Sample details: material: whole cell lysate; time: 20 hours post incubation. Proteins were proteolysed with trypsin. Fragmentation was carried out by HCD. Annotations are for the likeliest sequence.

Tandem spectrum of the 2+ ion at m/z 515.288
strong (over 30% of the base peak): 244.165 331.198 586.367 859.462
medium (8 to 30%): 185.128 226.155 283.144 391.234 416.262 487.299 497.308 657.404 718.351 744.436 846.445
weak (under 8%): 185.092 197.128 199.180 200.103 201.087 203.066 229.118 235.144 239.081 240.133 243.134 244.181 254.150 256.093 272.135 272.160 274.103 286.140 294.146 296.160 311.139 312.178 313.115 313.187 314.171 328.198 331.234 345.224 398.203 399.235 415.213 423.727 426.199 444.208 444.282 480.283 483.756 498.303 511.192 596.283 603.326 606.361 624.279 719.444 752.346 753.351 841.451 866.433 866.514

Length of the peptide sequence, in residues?
11 residues in total.

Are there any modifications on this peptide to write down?
None.

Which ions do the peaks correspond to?
y3	345.224
y4	416.262
y5	487.299
y6	586.367
y7	657.404
y8	744.436
y9	859.462
b3	286.140
b5	444.208
y3-NH3	328.198
y4-NH3	399.235
y9-H2O	841.451
b5-H2O	426.199
AAG internal	200.103
DSA-H2O internal	256.093
DSA internal	274.103
AVAA internal	313.187

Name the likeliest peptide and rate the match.
GLDSAVAAGLR
Estimated probability: 0.99
Lower-ranked matches: -

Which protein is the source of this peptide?
Hydrolase, haloacid dehalogenase-like family (CT1696, Q8KBT6), residues 169 to 179.

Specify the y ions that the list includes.
y3, y4, y5, y6, y7, y8 and y9.

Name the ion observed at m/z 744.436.
m/z 744.436 is assigned as y8, that is, the last 8 residues (SAVAAGLR), charge 1+.